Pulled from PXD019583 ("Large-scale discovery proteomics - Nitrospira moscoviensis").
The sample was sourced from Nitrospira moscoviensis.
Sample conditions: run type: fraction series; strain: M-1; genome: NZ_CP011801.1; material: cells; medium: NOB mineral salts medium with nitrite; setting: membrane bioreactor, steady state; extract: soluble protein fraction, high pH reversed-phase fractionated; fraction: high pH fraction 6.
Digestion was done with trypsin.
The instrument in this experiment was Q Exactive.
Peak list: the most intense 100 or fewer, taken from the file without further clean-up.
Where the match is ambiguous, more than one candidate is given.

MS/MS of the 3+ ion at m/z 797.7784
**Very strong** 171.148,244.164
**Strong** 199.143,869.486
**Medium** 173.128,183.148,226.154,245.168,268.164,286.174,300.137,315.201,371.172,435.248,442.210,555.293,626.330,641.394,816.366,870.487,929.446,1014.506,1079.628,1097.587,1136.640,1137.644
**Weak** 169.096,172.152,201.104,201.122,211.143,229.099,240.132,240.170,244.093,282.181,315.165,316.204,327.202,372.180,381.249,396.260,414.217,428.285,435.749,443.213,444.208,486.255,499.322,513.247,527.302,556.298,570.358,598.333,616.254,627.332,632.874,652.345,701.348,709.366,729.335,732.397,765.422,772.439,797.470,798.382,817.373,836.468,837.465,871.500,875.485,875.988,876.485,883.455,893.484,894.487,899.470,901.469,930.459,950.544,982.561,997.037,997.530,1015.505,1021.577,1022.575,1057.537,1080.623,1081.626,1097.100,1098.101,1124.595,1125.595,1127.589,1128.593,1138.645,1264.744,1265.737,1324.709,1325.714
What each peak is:
m/z 169.096: internal AP
m/z 171.148: a2+
m/z 172.152: a2+ M+1
m/z 173.128: internal SL-CO
m/z 183.148: internal PL-CO
m/z 199.143: b2+
m/z 201.104: internal PM-CO
m/z 201.122: internal SL
m/z 211.143: internal PL
m/z 226.154: y2-H2O+
m/z 229.099: internal PM
m/z 244.093: internal NE
m/z 244.164: y2+
m/z 245.168: y2+ M+1
m/z 268.164: b3-H2O+
m/z 282.181: internal LAP
m/z 286.174: b3+
m/z 300.137: internal PMA
m/z 315.165: internal SLN
m/z 315.201: y3+
m/z 316.204: y3+ M+1
m/z 327.202: internal AAAL
m/z 371.172: internal PMAA
m/z 381.249: b4-H2O+
m/z 396.260: internal IKGP
m/z 428.285: y4+
m/z 435.248: y9++
m/z 435.749: y9++ M+1
m/z 442.210: internal PMAAA
m/z 443.213: internal PMAAA M+1
m/z 444.208: internal SLNE
m/z 486.255: internal KEDI
m/z 499.322: y5+
m/z 555.293: b10-H2O++
m/z 570.358: y6+
m/z 632.874: y13++
m/z 641.394: y7+
m/z 772.439: y8+
m/z 869.486: y9+
m/z 870.487: y9+ M+1
m/z 899.470: b8+
m/z 982.561: y10+
m/z 997.037: y19++
m/z 1014.506: b9+
m/z 1015.505: b9+ M+1
m/z 1079.628: y11+
m/z 1080.623: y11+ M+1
m/z 1081.626: y11+ M+2
m/z 1097.100: y21++
m/z 1127.589: b10+
m/z 1128.593: b10+ M+1
m/z 1136.640: y12+
m/z 1137.644: y12+ M+1
m/z 1138.645: y12+ M+2
m/z 1264.744: y13+
m/z 1265.737: y13+ M+1
Best candidate: VVSLNEKEDIKGPLPMAAALAPK
ID confidence: 0.99
Modified residues: none | Monoisotopic mass: 2390.3243 Da | Mass error: -4.6 ppm | Bonds covered: 17 of 22 | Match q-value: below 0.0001 | Taxon: Nitrospira moscoviensis